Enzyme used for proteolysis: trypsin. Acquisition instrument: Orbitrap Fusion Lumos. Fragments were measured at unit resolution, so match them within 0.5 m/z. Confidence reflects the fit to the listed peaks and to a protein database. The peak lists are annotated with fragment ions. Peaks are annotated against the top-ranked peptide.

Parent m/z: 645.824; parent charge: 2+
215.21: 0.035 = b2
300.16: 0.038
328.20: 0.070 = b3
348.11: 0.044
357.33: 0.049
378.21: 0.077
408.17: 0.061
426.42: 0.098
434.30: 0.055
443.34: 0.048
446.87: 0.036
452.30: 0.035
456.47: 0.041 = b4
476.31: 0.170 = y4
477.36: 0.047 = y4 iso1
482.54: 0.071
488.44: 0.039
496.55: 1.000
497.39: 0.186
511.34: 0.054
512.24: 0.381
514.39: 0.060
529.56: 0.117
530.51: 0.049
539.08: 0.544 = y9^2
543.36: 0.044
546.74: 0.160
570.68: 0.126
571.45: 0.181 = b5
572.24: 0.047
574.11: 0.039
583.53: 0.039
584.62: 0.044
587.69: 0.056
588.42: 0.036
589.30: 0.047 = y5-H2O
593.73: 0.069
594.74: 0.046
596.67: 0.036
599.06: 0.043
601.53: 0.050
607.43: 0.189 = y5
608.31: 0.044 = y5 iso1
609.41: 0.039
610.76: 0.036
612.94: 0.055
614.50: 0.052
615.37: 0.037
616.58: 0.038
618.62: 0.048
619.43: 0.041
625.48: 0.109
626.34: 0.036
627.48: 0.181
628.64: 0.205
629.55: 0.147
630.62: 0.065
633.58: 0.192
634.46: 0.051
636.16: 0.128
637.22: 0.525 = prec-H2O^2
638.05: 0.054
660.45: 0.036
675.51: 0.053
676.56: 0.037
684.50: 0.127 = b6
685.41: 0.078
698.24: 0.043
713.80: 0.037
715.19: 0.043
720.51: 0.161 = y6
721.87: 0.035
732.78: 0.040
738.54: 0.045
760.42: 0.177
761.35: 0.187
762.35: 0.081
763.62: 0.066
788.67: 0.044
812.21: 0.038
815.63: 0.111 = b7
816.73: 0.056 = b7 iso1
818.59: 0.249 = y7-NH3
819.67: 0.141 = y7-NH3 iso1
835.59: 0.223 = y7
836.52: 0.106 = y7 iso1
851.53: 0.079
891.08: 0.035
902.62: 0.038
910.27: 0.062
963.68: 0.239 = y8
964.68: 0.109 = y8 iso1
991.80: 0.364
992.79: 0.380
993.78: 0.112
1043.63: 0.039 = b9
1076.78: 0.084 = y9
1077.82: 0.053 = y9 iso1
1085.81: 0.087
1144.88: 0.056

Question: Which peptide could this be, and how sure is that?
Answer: DVLQDIMNNTK
Certainty: 99%

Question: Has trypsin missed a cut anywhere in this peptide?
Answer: The peptide contains none.

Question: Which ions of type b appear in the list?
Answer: b2, b3, b4, b5, b6, b7 and b9.

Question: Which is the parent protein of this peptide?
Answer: 26S proteasome non-ATPase regulatory subunit 2 homolog (SELMODRAFT_228162, D8RPE1), residues 307 to 317; the same sequence is also encoded elsewhere (other genes: 1).